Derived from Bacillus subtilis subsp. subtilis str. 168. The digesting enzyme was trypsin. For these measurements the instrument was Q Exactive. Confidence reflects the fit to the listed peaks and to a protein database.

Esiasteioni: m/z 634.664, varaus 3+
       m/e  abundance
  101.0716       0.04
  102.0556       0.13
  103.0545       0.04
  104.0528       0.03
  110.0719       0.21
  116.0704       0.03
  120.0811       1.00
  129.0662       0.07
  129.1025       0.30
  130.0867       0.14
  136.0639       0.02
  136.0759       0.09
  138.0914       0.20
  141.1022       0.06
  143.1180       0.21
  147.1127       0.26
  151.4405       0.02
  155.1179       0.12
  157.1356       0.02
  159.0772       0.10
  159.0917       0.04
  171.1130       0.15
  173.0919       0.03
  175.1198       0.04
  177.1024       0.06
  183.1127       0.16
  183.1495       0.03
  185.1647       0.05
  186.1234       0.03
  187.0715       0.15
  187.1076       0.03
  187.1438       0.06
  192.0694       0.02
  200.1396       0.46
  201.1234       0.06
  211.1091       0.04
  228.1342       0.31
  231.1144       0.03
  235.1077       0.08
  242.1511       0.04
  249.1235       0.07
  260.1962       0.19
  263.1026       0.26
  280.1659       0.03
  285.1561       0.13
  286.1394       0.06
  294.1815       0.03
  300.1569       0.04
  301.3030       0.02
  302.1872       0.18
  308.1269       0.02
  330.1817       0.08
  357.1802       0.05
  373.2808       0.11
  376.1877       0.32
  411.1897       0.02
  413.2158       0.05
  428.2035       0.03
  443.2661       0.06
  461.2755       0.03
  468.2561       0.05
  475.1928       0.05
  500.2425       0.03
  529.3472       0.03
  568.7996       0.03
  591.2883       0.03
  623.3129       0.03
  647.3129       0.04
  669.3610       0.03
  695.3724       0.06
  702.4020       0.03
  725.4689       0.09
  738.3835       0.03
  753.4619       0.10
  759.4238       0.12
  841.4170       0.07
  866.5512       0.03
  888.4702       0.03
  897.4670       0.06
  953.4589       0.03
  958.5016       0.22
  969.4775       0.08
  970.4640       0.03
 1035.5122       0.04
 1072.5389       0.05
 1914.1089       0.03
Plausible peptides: {"NLGLGLDFNPTLFSHEK": 0.99}
PTMs: none | Elemental formula: C87H132N22O26 | Theoretical neutral mass: 1900.9683 Da | Intensity explained: 46% | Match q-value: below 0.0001 | Species: Bacillus subtilis | Order not fixed by the main ion series: N1-L2, L4-F8, P10-L12, H15-E16
Matched peaks: 120.0811 Imm-F; 200.1396 a2; 376.1877 internal LDF; 228.1342 b2; 129.1025 y1-H2O; 147.1127 y1; 958.5016 y8; 110.0719 Imm-H; 130.0867 y1-NH3; 285.1561 b3; 102.0556 Imm-E; 286.1394 internal GLD; 413.2158 y3; 1072.5389 y9; 211.1091 b2-NH3; 647.3129 y5; 500.2425 y4